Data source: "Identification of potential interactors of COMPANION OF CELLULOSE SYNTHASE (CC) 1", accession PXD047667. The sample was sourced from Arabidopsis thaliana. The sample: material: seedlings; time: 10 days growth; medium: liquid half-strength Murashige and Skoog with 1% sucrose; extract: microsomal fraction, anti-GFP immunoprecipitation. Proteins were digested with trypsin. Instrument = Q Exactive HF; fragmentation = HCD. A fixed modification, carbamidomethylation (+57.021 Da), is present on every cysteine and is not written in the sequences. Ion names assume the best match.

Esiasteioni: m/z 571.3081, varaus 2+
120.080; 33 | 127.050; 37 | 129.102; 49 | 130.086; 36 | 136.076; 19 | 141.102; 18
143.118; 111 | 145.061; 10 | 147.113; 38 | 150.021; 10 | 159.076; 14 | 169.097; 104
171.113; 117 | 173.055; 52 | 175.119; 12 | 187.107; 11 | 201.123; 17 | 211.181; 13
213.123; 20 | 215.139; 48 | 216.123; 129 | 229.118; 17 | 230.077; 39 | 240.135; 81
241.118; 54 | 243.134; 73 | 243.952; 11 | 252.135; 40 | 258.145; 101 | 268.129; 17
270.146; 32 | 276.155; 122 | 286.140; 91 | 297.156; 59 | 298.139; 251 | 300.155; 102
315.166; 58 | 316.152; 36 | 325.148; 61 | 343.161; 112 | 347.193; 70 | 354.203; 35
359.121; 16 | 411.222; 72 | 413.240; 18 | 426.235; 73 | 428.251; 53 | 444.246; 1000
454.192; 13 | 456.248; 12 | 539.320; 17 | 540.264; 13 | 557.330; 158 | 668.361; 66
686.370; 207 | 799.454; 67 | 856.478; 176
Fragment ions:
- 147.113: y1 +K
- 686.370: y6
- 799.454: y7 +I
- 856.478: y8 +G
- 173.055: b1 +(+43.01)-E
- 286.140: b2 +L
- 343.161: b3 +G
- 456.248: b4 +I
- 129.102: y1-H2O
- 130.086: y1-NH3
- 668.361: y6-H2O
- 268.129: b2-H2O
- 325.148: b3-H2O
- 145.061: a1
- 258.145: a2
- 315.166: a3
- 428.251: a4
Candidate sequences: {"(+43.01)-ELGITAMHVK": "strong, 85%", "something unlisted": "very weak, 15%"}
PTMs: carbamylation on the N-terminus; Formula: C49H84N14O15S; Calculated monoisotopic mass: 1140.5961 Da; Precursor mass error: +4.8 ppm; Bonds covered: 5 of 9; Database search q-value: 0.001